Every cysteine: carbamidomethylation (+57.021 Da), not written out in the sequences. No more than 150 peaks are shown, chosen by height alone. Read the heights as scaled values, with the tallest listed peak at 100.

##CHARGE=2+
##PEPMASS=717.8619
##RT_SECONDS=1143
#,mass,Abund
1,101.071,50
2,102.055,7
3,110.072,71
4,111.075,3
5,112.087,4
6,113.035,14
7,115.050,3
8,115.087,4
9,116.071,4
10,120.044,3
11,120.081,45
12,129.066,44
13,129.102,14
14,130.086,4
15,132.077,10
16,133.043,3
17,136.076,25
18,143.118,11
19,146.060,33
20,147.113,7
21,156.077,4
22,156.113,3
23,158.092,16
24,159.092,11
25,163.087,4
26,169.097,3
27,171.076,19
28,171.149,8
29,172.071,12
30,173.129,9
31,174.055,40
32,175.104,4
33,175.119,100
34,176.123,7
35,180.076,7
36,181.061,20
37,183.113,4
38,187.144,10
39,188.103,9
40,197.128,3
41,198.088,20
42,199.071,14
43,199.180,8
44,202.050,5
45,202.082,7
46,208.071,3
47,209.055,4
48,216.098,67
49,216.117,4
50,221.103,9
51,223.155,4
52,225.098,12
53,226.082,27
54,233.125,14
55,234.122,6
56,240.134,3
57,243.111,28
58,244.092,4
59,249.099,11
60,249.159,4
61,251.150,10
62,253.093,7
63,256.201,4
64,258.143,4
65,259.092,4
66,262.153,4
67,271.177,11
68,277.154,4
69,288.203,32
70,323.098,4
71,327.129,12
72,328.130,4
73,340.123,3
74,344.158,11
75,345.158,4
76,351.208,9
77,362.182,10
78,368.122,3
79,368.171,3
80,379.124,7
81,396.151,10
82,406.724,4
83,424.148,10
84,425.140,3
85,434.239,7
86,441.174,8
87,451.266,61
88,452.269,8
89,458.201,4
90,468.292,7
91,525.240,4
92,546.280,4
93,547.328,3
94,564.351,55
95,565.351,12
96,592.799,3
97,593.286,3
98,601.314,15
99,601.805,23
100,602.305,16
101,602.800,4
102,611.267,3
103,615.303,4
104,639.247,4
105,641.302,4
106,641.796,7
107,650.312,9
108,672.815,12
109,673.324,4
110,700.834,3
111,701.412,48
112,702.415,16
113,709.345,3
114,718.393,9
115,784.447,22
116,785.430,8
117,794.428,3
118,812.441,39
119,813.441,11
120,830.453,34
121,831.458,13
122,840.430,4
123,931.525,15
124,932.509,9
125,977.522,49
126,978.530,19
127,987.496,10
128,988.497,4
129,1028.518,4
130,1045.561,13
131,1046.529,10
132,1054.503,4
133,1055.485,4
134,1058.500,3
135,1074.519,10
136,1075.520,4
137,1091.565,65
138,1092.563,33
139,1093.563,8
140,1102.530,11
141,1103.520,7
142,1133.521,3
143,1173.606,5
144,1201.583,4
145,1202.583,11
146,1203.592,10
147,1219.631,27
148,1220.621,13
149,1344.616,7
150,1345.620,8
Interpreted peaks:
  175.119 y1
  288.203 y2
  451.266 y3
  564.351 y4
  701.412 y5
  351.208 y5^2
  830.453 y6
  977.522 y7
  1091.565 y8
  546.280 y8^2
  1219.631 y9
  216.098 b2
  344.158 b3
  458.201 b4
  158.092 y1-17
  271.177 y2-17
  434.239 y3-17
  547.328 y4-17
  812.441 y6-18
  406.724 y6-18^2
  601.314 y9-18^2
  601.805 y9-17^2
  198.088 b2-18
  199.071 b2-17
  327.129 b3-17
  441.174 b4-17
  188.103 a2
  709.345 prec-17^2
  223.155 int HL-28
  243.111 int NQ
  249.159 int LY-28
  251.150 int HL
  277.154 int LY
  101.071 Imm-Q
  110.072 Imm-H
  112.087 Imm-R-17
  120.081 Imm-F
  136.076 Imm-Y
  111.075 Imm-H M+1
  176.123 y1 M+1
  328.130 b3-17 M+1
  345.158 b3 M+1
  452.269 y3 M+1
  565.351 y4 M+1
  602.305 y9-17^2 M+1
  702.415 y5 M+1
  813.441 y6-18 M+1
  831.458 y6 M+1
  978.530 y7 M+1
  1092.563 y8 M+1
  1093.563 y8 M+2
Best hit: TNQNFT[Formyl]HLYLR - very likely
Mods: formylation on T6
Molecular formula: C64H95N19O19
Mass error: +2.8 ppm
Share of listed intensity explained: 59%
Cleavages seen: 9 of 10
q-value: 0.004
Species: Mus musculus

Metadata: The sample is from Mus musculus. The protease used was trypsin. Fragmentation by HCD; spectra measured on Q Exactive HF.